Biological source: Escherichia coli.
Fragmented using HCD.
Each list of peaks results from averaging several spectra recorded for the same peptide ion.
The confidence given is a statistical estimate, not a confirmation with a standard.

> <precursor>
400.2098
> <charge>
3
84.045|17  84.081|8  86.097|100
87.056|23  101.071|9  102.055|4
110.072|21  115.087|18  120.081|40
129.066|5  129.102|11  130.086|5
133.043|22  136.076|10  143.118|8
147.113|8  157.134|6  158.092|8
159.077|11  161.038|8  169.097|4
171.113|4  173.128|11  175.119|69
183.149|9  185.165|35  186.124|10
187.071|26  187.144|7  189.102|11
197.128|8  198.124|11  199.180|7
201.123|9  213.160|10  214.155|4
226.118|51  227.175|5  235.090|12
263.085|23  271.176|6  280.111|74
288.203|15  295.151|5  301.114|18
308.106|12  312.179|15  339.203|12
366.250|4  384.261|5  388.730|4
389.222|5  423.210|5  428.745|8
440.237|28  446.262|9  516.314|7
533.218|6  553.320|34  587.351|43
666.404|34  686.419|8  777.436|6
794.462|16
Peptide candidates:
1. C(cam)FPQILQHR (99%)
Formula: C53H83N17O13S
Calculated monoisotopic mass: 1197.6077 Da
Intensity explained: 59%
Bonds covered: 7 of 8
Organism: Escherichia coli
Explained peaks:
imm L/I 86.097
a(2) 280.111
y(1) 175.119
int(PQ) 226.118
imm F 120.081
y(4) 553.320
y(5) 666.404
y(3) 440.237
a(1) 133.043
imm H 110.072
imm Q-NH3 84.045
y(6) 794.462
y(2) 312.179
int(PQI) 339.203
b(2) 308.106
int(PQ-CO) 198.124
y(7)++ 446.262
imm Q 101.071
y(1)-NH3 158.092
int(IL-CO) 199.180
y(6)-NH3 777.436
b(4) 533.218
y(2)-NH3 295.151
y(3)-NH3 423.210
int(IL) 227.175
y(6)-NH3++ 389.222